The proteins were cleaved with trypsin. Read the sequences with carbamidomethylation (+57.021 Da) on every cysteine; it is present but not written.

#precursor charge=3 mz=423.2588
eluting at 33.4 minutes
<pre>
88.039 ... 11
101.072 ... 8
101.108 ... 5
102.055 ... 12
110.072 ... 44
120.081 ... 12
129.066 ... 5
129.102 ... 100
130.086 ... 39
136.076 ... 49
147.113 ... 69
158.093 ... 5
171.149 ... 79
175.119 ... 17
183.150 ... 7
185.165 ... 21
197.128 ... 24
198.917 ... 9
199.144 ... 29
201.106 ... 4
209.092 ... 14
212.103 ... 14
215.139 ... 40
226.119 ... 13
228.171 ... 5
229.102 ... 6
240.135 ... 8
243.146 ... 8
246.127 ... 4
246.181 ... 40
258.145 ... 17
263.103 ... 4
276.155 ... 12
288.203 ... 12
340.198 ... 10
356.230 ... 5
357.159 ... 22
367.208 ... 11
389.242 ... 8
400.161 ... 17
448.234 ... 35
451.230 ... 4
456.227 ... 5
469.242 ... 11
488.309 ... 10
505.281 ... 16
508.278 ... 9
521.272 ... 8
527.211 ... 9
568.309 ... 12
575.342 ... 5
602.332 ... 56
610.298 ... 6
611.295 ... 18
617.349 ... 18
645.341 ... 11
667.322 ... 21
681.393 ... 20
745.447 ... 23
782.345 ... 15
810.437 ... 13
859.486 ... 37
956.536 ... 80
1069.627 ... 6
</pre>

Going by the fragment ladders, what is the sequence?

Neutral precursor mass: 1266.755 Da, from m/z 423.2588 at charge 3+.

Start at 19.018 (water plus a proton) and follow the y series from the C-terminus:
y1 147.113: +128.095 = K
y2 276.155: +129.042 = E
y3 389.242: +113.087 = L/I
y4 488.309: +99.067 = V
y5 617.349: +129.040 = E
y6 745.447: +128.098 = K
y7 859.486: +114.039 = N
y8 956.536: +97.050 = P
y9 1069.627: +113.091 = L/I
Last y -> MH+ (whole peptide): 198.13 = perhaps V + V

Partial sequence: [gap 198.13]LPNKEVLEK. L stands for leucine or isoleucine, which have the same mass.

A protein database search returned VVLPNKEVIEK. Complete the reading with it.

198.13 Da is VV, whose residues add up to 198.137.
Whole peptide: calculated 1266.755 Da, measured 1266.755.

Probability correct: 99%
Ion assignments:
147.113,y1
276.155,y2
389.242,y3
488.309,y4
617.349,y5
745.447,y6
859.486,y7
956.536,y8
1069.627,y9
199.144,b2
129.102,y1-H2O
130.086,y1-NH3
258.145,y2-H2O
171.149,a2
340.198,int(PNK)
469.242,int(PNKE)
568.309,int(PNKEV)
681.393,int(PNKEVI)
101.108,K immonium
102.055,E immonium